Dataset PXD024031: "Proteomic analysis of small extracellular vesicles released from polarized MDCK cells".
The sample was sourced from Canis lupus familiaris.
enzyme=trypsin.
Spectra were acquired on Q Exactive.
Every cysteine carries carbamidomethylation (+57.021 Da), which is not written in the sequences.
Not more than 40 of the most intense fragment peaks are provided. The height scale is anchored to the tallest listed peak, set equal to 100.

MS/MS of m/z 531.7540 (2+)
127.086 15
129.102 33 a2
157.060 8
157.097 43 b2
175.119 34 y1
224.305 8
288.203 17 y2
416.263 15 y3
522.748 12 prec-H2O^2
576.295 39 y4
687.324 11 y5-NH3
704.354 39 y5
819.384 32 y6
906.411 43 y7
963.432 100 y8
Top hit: VGSDQCQLR
Confidence: 0.99
Modified residues: only the fixed ones; Molecular formula: C41H71N15O16S; Calculated mass: 1061.4924 Da; Precursor error: +1.0 ppm; Explained intensity: 93%; Bond coverage: 8 of 8; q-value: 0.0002; Residues whose order the peaks leave open: none